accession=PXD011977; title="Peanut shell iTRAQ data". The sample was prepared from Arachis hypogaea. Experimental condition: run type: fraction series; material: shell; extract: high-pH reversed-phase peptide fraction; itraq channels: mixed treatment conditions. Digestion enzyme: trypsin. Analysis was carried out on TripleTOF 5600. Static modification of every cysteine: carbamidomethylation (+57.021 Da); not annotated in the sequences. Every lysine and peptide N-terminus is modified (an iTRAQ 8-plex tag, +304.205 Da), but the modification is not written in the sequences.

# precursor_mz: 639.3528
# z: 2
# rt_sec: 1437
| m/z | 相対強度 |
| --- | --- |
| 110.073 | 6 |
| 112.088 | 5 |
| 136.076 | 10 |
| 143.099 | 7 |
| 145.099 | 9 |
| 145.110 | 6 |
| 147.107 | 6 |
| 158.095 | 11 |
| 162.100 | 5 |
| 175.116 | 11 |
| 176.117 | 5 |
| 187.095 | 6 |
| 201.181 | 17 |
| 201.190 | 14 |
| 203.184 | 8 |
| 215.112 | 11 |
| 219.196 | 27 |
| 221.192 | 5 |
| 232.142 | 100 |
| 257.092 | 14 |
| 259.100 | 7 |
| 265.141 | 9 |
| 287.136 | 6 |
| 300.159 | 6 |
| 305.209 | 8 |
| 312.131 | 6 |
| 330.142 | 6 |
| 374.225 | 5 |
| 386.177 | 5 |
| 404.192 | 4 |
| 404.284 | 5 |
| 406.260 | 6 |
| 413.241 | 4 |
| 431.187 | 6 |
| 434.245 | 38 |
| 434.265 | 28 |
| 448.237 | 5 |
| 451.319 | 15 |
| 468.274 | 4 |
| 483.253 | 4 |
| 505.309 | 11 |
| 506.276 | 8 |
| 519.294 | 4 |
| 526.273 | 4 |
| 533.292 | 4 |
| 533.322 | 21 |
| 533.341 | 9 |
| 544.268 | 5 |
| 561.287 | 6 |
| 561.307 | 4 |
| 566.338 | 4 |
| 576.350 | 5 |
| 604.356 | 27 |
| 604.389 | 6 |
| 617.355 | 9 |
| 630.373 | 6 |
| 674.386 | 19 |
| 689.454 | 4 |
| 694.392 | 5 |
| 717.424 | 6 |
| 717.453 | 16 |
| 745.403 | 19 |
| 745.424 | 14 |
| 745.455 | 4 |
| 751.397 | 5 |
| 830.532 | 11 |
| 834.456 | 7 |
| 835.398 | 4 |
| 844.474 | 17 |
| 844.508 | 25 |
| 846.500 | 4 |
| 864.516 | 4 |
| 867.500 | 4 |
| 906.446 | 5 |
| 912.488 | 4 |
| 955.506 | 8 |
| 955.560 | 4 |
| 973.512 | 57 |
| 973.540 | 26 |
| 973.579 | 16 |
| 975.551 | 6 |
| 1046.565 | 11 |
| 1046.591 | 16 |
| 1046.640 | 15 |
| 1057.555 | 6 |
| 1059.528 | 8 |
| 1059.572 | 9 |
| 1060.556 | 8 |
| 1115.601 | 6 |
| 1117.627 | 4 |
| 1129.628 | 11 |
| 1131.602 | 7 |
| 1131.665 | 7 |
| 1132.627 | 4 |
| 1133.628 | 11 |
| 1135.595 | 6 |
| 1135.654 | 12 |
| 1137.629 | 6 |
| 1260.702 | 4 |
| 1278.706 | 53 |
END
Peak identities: 175.116 = y1 +R, 232.142 = y2 +G, 561.307 = y5 +LTD, 674.386 = y6 +L, 745.424 = y7 +A, 844.474 = y8 +V, 533.322 = b2 +EV, 604.356 = b3 +A, 717.453 = b4 +L, 830.532 = b5 +L, 1046.591 = b7 +TD, 158.095 = y1-NH3, 215.112 = y2-NH3, 330.142 = y3-NH3, 431.187 = y4-NH3, 544.268 = y5-NH3, 406.260 = a1, 689.454 = a4, 630.373 = p-H2O 2+, 112.088 = imm R-NH3
Call: EVALLTDGR [99%]
PTMs: only the fixed ones; Elemental formula: C48[13C]7H96N15[15N]O18; Bonds covered: 7 of 8; Neutral mass: 1276.691 Da; Order not shown by the fragments: T6-D7